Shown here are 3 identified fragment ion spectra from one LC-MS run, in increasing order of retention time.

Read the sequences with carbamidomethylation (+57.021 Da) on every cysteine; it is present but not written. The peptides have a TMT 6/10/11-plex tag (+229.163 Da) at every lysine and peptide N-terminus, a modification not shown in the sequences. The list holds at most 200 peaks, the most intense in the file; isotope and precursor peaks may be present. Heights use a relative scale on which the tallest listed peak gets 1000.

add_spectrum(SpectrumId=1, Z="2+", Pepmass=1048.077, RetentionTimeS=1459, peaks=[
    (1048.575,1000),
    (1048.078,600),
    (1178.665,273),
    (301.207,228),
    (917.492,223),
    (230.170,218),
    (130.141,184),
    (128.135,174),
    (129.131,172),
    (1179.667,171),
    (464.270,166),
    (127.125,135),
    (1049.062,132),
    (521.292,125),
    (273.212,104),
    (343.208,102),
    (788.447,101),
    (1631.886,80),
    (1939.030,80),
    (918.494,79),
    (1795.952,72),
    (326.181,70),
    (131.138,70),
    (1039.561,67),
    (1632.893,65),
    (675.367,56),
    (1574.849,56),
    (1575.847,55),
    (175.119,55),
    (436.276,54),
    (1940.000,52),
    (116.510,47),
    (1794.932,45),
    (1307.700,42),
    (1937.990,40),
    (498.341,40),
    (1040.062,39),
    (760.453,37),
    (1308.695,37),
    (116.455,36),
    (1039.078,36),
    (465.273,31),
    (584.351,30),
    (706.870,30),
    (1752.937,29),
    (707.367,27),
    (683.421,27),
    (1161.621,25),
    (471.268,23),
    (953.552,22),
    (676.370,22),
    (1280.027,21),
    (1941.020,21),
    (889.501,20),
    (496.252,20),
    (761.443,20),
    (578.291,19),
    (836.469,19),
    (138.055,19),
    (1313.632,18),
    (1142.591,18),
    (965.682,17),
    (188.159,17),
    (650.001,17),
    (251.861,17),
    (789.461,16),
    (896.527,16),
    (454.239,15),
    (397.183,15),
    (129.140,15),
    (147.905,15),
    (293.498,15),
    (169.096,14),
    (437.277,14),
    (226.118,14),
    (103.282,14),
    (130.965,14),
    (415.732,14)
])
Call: AYGPGLEPQGNVVLQPAR (99%)
Backbone bonds with an ion: 13 of 17
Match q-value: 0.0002
Identified fragments: 1048.58: prec++ isotope, 1048.08: prec++, 1178.67: y11, 301.21: b1, 917.49: b7, 230.17: cleaved tag, 130.14: reporter ion, 128.14: reporter ion, 129.13: reporter ion, 1179.67: y11 isotope, 464.27: b2, 127.13: reporter ion, 521.29: b3, 273.21: a1, 343.21: y3, 788.45: b6, 1631.89: y16, 918.49: b7 isotope, 326.18: y3-NH3, 131.14: reporter ion, 1039.56: prec-NH3++, 1632.89: y16 isotope, 675.37: b5, 1574.85: y15, 1575.85: y15 isotope, 175.12: y1, 436.28: a2, 1794.93: y17, 1307.70: y12, 1040.06: prec-NH3++ isotope, 760.45: a6, 1308.70: y12 isotope, 1039.08: prec-H2O++, 465.27: b2 isotope, 584.35: y5, 1752.94: b15, 683.42: y6, 1161.62: y11-NH3, 471.27: y4, 953.55: y9, 676.37: b5 isotope, 889.50: a7, 496.25: PQGNV internal, 1142.59: b9, 896.53: y8, 454.24: y4-NH3, 397.18: PQGN internal, 129.14: reporter ion, 169.10: PA internal, 437.28: a2 isotope, 226.12: PQ internal

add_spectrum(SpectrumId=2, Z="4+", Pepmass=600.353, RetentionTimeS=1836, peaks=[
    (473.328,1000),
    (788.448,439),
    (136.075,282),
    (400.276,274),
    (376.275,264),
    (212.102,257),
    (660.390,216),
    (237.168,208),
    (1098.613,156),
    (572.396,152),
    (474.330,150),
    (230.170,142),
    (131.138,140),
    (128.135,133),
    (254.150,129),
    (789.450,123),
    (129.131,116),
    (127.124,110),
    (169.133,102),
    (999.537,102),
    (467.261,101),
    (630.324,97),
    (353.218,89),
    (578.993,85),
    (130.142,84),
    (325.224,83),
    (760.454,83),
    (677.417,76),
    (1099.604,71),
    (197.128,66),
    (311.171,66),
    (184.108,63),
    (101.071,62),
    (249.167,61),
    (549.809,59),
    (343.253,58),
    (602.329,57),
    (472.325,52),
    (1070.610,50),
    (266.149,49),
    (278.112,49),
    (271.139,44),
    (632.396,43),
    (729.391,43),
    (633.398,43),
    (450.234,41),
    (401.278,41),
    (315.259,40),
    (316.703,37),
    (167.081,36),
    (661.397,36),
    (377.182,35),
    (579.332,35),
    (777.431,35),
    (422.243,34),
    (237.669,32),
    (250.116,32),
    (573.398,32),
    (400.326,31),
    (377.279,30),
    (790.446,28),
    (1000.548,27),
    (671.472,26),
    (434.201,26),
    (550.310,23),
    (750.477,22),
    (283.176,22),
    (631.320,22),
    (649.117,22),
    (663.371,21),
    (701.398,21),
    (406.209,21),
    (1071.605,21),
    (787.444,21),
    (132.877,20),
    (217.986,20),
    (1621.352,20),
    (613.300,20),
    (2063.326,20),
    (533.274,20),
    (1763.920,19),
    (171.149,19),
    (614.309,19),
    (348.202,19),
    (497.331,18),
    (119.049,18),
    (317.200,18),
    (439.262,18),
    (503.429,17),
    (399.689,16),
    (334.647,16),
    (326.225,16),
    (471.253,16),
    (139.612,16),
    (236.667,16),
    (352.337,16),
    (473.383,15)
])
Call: IGPYQPNVPVGVNYVVPK (99%)
Backbone bonds with an ion: 10 of 17
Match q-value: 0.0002
Identified fragments: 473.33: y2, 788.45: b5, 136.08: immonium Y, 400.28: b2, 376.28: y1, 212.10: PN internal, 660.39: b4, 237.17: y2++, 1098.61: b8, 572.40: y3, 474.33: y2 isotope, 230.17: cleaved tag, 131.14: reporter ion, 128.14: reporter ion, 254.15: PVG internal, 789.45: b5 isotope, 129.13: reporter ion, 127.12: reporter ion, 169.13: VP-CO internal, 999.54: b7, 467.26: PVGVN internal, 630.32: PVGVNY internal, 353.22: VPVG internal, 130.14: reporter ion, 760.45: a5, 197.13: VP internal, 311.17: PNV internal, 184.11: PN-CO internal, 101.07: immonium Q, 343.25: b1, 1070.61: a8, 278.11: NY internal, 271.14: GVN internal, 632.40: a4, 401.28: b2 isotope, 315.26: a1, 661.40: b4 isotope, 377.18: VNY internal, 237.67: y2++ isotope, 250.12: NY-CO internal, 573.40: y3 isotope, 377.28: y1 isotope, 1000.55: b7 isotope, 434.20: GVNY internal, 1071.61: a8 isotope, 497.33: b3

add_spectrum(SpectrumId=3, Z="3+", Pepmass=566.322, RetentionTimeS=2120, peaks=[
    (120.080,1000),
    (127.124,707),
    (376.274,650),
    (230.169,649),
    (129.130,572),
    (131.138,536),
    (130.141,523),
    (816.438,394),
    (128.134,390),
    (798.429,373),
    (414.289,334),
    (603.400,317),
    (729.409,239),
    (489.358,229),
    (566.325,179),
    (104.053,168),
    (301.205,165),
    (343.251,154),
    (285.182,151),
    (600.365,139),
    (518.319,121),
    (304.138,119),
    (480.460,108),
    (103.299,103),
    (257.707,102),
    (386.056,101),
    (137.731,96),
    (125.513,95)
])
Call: ALWESFMNLK (99%)
Backbone bonds with an ion: 8 of 9
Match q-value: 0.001
Identified fragments: 120.08: immonium F, 127.12: reporter ion, 376.27: y1, 230.17: cleaved tag, 129.13: reporter ion, 131.14: reporter ion, 130.14: reporter ion, 816.44: b5, 128.13: reporter ion, 798.43: b5-H2O, 414.29: b2, 603.40: y3, 729.41: b4, 489.36: y2, 104.05: immonium M, 301.21: b1, 600.37: b3

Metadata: Species sampled: Gallus gallus. Bursa ground in liquid nitrogen, TCA/acetone precipitation, SDS lysis, trypsin digestion, TMT labelling and pooling, high-pH reversed-phase fractionation into 6 fractions; nanoLC (EASY-nLC 1000) Q Exactive Plus DDA. Sample conditions: strain: specific-pathogen-free chicken; material: bursa of Fabricius; fraction: 5. Digestion of the proteins employed trypsin. Fragmentation: HCD; instrument: Q Exactive Plus.